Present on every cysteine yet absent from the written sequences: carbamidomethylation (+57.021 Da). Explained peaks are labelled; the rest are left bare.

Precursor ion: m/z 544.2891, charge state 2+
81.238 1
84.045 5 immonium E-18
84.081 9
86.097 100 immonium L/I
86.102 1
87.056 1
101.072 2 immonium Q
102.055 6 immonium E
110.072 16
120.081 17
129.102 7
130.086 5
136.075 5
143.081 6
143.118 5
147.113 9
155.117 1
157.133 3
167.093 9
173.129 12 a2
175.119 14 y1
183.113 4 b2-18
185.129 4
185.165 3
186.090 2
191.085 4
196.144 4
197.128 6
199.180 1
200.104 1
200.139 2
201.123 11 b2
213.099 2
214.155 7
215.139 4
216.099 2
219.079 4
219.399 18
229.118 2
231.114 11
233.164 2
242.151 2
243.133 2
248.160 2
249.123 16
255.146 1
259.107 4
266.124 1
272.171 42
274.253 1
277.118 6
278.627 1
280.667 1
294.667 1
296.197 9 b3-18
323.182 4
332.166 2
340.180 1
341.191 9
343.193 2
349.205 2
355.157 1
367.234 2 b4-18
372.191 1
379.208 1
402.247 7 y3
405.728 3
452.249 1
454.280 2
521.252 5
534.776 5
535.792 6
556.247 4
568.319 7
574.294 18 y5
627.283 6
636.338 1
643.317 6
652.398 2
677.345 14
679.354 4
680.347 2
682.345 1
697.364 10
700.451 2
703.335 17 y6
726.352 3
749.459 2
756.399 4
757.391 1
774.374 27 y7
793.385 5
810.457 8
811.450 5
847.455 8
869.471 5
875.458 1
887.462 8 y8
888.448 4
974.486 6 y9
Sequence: LSLAEGDVQR (near certain)
Modifications: none
Molecular formula: C45H78N14O17
Calculated monoisotopic mass: 1086.5669 Da
Intensity explained: 38%
Cleavages seen: 7 of 9
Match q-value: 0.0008
Protein's organism: Drosophila melanogaster
Neutral mass: 1086.564 Da
Residues whose order the peaks leave open: G6-D7, V8-Q9
Further peaks fit a co-eluting peptide: QLGIGVGDTTK, 2+, precursor 544.80. Ions: y1 147.113, b2 242.151, y2 248.160, y3 349.205, y5 521.252, y7 677.345, y9 847.455

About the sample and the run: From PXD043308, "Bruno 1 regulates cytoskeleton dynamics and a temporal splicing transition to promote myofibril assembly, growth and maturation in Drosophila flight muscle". Species: Drosophila melanogaster. Sample conditions: material: flight muscle. Peptides were produced with trypsin as the protease. How were the spectra acquired? On Q Exactive HF, using HCD.